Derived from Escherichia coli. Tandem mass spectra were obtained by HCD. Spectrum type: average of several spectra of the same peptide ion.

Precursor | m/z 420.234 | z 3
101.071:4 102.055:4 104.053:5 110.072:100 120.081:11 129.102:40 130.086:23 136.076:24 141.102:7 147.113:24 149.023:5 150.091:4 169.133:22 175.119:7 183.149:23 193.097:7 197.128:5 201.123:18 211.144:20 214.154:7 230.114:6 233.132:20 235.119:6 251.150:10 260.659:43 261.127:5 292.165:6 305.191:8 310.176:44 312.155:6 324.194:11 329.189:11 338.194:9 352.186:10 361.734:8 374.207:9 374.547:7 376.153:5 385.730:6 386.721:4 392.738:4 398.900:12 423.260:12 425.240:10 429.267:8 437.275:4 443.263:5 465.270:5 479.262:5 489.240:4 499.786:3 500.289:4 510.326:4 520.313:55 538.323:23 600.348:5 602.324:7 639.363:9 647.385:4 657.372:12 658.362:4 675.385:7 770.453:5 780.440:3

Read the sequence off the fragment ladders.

For the precursor at m/z 420.234 in charge state 3+, the neutral mass is 1257.680 Da.

y ladder as read from the C-terminus, with water plus a proton (19.018) as the base:
y1 147.113: +128.095 = K
y2 310.176: +163.063 = Y
y3 423.260: +113.084 = L/I
y4 520.313: +97.053 = P
y5 657.372: +137.059 = H
y6 770.453: +113.081 = L/I
From the final y ion to the full peptide (MH+): 488.23 = residues left unassigned

b series read N-terminus first; origin at a proton (1.007):
b2 261.127: +260.120 = a mass that would fit L/I + M(+15.99), or P + Y
b3 376.153: +115.026 = D
b4 489.240: +113.087 = L/I
b5 602.324: +113.084 = L/I

So far the sequence reads (260.120 Da)DLLHPLYK, with masses in place of the unread parts. Mass does not tell L from I, so L stands for either.

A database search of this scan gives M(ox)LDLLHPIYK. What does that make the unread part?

M(ox)L accounts for the 260.120 gap (calc. 260.119).
Whole peptide: calculated 1257.679 Da, measured 1257.680.

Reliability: confident, 99%
Ions assigned: 104.053 = imm(M); 110.072 = imm(H); 129.102 = y1-H2O+; 130.086 = y1-NH3+; 136.076 = imm(Y); 147.113 = y1+; 183.149 = int(PI-CO); 197.128 = b2-CH4SO+; 211.144 = int(PI); 233.132 = a2+; 235.119 = int(HP); 251.150 = int(LH); 260.659 = y4++; 261.127 = b2+; 292.165 = y2-H2O+; 310.176 = y2+; 312.155 = b3-CH4SO+; 329.189 = y5++; 374.207 = int(PIY); 376.153 = b3+; 385.730 = y6++; 398.900 = precursor-CH4SO+++; 423.260 = y3+; 425.240 = b4-CH4SO+; 479.262 = int(DLLH); 489.240 = b4+; 499.786 = y8++; 500.289 = y8++ isotope; 520.313 = y4+; 538.323 = b5-CH4SO+; 602.324 = b5+; 657.372 = y5+; 675.385 = b6-CH4SO+; 770.453 = y6+